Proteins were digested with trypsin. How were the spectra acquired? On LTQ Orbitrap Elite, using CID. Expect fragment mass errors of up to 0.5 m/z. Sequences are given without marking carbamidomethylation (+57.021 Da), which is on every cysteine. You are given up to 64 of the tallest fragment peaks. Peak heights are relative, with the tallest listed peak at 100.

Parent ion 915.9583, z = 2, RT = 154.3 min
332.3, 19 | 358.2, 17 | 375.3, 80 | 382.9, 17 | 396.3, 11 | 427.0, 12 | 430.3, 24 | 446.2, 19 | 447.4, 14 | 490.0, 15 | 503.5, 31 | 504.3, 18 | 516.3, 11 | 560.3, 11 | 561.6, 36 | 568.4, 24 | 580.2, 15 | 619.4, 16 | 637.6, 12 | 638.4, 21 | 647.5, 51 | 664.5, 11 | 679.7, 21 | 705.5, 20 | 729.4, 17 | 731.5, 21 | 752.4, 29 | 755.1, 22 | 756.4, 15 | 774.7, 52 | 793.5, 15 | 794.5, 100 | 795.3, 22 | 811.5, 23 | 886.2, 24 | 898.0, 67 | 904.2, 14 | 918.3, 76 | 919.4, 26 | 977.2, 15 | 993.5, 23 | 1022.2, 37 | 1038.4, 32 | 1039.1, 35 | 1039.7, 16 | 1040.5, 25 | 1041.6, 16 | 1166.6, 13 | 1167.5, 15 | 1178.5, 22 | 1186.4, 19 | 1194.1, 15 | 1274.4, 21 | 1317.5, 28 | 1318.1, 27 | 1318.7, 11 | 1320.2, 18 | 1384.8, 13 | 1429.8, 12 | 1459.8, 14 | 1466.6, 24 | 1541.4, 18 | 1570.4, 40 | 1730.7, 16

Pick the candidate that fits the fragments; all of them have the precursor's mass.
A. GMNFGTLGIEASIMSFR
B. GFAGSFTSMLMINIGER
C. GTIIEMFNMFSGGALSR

C, sequence GTIIEMFNMFSGGALSR.

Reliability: very high, 99%
Annotation: 794.5 = y8, 375.3 = y3, 774.7 = b7-H2O, 647.5 = y7, 503.5 = y5, 1317.5 = y12, 795.3 = y8 M+1, 446.2 = y4, 358.2 = y3-NH3, 1039.7 = y10, 1167.5 = b10-NH3, 1166.6 = b10-H2O, 560.3 = y6